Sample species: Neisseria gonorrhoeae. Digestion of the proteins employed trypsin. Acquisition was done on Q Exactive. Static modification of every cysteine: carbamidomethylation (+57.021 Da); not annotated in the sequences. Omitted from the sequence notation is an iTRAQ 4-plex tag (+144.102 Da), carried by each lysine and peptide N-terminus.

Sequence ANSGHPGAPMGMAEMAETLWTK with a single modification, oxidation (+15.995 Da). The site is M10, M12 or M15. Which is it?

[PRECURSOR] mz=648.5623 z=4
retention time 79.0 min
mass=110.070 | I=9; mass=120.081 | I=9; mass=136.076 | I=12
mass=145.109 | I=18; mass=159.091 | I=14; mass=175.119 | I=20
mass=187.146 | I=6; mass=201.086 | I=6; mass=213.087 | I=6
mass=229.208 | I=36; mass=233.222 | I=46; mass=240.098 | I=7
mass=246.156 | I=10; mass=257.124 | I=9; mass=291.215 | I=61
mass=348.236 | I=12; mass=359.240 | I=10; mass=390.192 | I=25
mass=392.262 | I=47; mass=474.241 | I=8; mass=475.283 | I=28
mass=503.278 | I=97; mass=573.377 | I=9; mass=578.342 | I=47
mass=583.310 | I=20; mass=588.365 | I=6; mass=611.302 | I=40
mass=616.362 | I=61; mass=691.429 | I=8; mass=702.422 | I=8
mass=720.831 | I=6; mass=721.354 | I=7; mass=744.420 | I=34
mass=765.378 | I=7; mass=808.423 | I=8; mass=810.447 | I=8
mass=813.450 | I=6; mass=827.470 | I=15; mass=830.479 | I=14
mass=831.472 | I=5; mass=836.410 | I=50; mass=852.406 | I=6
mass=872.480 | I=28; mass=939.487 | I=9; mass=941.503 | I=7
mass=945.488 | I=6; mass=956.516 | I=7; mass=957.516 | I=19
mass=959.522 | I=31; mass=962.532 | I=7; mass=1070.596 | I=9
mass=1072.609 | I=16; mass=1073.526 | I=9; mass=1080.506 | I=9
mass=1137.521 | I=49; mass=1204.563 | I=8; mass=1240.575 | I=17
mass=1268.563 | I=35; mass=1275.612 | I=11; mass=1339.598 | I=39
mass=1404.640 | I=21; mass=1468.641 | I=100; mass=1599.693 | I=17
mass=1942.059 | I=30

The site of modification is M10; the peptide is ANSGHPGAPM[Oxidation]GMAEMAETLWTK. A modification at M10 accounts for b10 at 1080.506 and b11 at 1137.521, whereas one at M12 does not. M10 accounts for b11 at 1137.521, b13 at 1339.598 and b14 at 1468.641, which M15 cannot do.

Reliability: high
Peaks accounted for:
110.07 → immonium H
145.11 → whole tag
159.09 → immonium W
201.09 → internal-AE
291.22 → y1
392.26 → y2
474.24 → b4
578.34 → y3
583.31 → a5
611.30 → b5
691.43 → y4
765.38 → b7
808.42 → a8
836.41 → b8
1073.53 → b11-CH4SO
1080.51 → b10
1137.52 → b11
1204.56 → b12-CH4SO
1240.58 → a12
1268.56 → b12
1339.60 → b13
1404.64 → b14-CH4SO
1468.64 → b14
1599.69 → b15